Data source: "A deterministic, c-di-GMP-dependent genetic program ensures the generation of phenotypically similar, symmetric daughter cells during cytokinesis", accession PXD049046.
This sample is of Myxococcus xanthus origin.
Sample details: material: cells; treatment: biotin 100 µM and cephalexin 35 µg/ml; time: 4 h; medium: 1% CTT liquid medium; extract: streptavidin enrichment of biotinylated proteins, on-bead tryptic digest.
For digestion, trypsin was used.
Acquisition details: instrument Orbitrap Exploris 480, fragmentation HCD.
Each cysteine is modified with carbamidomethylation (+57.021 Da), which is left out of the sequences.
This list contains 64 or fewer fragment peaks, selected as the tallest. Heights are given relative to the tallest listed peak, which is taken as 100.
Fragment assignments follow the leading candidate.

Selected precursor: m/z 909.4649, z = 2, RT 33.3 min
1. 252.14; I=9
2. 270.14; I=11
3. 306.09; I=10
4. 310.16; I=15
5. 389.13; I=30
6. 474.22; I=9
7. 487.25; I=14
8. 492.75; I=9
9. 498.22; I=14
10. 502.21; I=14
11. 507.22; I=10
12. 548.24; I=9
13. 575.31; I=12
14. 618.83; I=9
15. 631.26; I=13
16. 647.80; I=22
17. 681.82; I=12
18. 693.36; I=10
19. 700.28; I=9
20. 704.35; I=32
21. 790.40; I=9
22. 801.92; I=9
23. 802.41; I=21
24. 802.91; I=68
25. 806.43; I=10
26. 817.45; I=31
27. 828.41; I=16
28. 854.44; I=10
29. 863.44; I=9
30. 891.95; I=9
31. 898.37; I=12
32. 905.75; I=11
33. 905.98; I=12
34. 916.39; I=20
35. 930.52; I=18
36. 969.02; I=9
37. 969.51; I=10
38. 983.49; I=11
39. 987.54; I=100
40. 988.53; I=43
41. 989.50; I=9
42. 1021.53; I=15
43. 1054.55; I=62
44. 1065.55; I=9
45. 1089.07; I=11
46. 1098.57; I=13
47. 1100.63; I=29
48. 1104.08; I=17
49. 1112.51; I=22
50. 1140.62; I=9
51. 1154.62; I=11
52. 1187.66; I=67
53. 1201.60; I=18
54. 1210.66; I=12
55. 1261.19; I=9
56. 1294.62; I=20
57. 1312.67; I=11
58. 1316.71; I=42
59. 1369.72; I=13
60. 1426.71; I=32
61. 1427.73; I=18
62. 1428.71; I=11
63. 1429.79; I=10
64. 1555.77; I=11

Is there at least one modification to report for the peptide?
The answer is no.

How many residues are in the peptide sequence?
Number of residues: 17.

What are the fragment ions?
[(389.13, "b4"), (502.21, "b5"), (575.31, "y5"), (631.26, "b6"), (700.28, "b7-H2O"), (704.35, "y6"), (817.45, "y7"), (930.52, "y8"), (987.54, "y9"), (1100.63, "y10"), (1187.66, "y11"), (1316.71, "y12"), (1429.79, "y13")]

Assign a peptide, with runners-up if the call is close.
SDADLESLGLIEESALR
Reliability: strong

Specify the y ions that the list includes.
y5, y6, y7, y8, y9, y10, y11, y12 and y13.

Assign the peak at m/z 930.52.
That's y8 at m/z 930.52, in other words the last 8 residues (LIEESALR), charge 1+.

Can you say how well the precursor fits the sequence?
A theoretical m/z of 909.4600 puts the error at +5.4 ppm.

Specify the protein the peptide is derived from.
histidine kinase (hsfB, Q93Q40), residues 335 to 351 (not unique: other genes encoding it, 1).